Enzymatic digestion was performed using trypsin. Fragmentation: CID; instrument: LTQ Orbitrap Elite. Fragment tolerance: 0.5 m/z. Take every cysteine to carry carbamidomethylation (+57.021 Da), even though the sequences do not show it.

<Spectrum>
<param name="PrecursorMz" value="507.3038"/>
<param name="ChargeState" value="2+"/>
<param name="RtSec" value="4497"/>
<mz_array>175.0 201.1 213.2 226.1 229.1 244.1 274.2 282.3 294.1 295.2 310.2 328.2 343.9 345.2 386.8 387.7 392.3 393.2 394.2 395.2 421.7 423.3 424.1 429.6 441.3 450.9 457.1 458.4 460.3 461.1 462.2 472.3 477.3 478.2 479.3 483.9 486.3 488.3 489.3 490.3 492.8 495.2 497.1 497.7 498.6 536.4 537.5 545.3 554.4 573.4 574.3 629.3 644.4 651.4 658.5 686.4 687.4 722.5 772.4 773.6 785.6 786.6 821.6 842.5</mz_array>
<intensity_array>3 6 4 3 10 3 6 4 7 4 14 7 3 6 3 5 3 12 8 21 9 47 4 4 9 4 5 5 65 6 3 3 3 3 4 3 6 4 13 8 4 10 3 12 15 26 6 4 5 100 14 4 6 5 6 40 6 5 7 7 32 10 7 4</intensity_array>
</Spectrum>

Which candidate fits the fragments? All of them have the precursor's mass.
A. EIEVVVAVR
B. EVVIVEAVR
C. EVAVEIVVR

B. Matching the b and y ions to the spectrum gives 3 for A, 11 for B and 7 for C.

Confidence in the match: high
Ions assigned:
y2: 274.2
y3: 345.2
y5: 573.4
y6: 686.4
y7: 785.6
y7²⁺: 393.2
b2: 229.1
b4: 441.3
b3-H2O: 310.2
b4-H2O: 423.3
b6-H2O: 651.4
b7-H2O: 722.5
a2: 201.1
prec-H2O²⁺: 498.6
b4-H2O 13C: 424.1
y5 13C: 574.3
y6 13C: 687.4
y7 13C: 786.6